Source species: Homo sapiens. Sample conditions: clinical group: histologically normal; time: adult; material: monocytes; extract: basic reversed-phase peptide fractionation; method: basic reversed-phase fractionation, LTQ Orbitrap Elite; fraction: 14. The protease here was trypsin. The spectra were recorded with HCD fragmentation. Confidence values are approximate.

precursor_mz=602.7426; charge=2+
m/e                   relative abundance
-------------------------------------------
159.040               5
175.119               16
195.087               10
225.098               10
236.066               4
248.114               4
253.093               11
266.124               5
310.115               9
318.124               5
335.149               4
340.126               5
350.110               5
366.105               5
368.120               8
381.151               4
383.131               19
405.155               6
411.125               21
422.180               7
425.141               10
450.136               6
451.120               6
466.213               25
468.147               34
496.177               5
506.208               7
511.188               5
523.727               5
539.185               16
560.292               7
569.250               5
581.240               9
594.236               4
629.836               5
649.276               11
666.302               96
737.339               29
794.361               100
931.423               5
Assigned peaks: 175.12: y1 +R; 335.15: y2 +C[Carbamidomethyl]; 422.18: y3 +S; 569.25: y4 +F; 666.30: y5 +P; 737.34: y6 +A; 794.36: y7 +G; 931.42: y8 +H; 466.21: y8^2; 523.73: y9^2 +D; 159.04: b1 +[Carbamyl]-D; 411.13: b3 +DH; 468.15: b4 +G; 539.19: b5 +A; 318.12: y2-17; 405.16: y3-17; 649.28: y5-17; 450.14: b4-18; 383.13: a3; 511.19: a5; 594.24: p-17^2; 195.09: int. HG; 225.10: int. DH-28; 253.09: int. DH; 266.12: int. HGA; 310.12: int. DHG; 381.15: int. DHGA
Candidate peptides:
1. [Carbamyl]-DDHGAPFSC[Carbamidomethyl]R	high
Modified residues: carbamylation on the N-terminus and carbamidomethylation on C9; Measured neutral mass: 1203.471 Da; Order taken from the database: none